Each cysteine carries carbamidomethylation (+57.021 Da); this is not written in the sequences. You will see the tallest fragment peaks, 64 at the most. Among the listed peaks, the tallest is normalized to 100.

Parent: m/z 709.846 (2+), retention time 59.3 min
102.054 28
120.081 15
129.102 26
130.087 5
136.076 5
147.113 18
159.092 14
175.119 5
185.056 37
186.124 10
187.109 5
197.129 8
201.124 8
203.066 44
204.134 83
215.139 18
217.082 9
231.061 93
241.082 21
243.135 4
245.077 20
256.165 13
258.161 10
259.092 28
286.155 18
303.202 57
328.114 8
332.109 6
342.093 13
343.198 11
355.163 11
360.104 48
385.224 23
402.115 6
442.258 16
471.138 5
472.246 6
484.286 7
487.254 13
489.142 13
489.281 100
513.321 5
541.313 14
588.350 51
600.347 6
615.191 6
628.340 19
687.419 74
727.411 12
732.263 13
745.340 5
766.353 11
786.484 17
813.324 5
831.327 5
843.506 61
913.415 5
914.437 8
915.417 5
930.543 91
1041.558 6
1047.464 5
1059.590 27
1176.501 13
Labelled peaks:
147.113 → y1 +K
204.134 → y2 +G
303.202 → y3 +V
489.281 → y4 +W
588.350 → y5 +V
687.419 → y6 +V
786.484 → y7 +V
843.506 → y8 +G
930.543 → y9 +S
1059.590 → y10 +E
231.061 → b2 +DD
360.104 → b3 +E
489.142 → b4 +E
732.263 → b7 +SGV
831.327 → b8 +V
129.102 → y1-H2O
130.087 → y1-NH3
186.124 → y2-H2O
187.109 → y2-NH3
342.093 → b3-H2O
471.138 → b4-H2O
615.191 → b6-H2O
813.324 → b8-H2O
203.066 → a2
332.109 → a3
217.082 → int(ES)
241.082 → int(EE-H2O)
245.077 → int(DE)
256.165 → int(GVV)
258.161 → int(VW-CO)
259.092 → int(EE)
286.155 → int(VW)
343.198 → int(SGVV)
385.224 → int(VVW)
102.054 → imm. E
159.092 → imm. W
Match: DDEESGVVVWVGK
ID confidence: firm
PTMs: none
Formula: C62H95N15O23
Backbone bonds with an ion: 11 of 12
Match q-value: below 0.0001
From protein: Uncharacterized protein (SMACR_07574, A0A8S9A1C1)
Position in protein: 131-143
Organism: Sordaria macrospora
Neutral mass: 1417.677 Da
Stretches of unproven order: none

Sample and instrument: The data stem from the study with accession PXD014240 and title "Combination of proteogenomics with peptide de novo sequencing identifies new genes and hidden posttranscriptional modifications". Taxon: Sordaria macrospora. Sample conditions: strain: R19027 (wild type); genotype: wild type; genome: PRJNA391581; material: mycelium; time: 7 days; medium: BMM liquid medium; method: trypsin digestion, pH 8. enzyme=trypsin.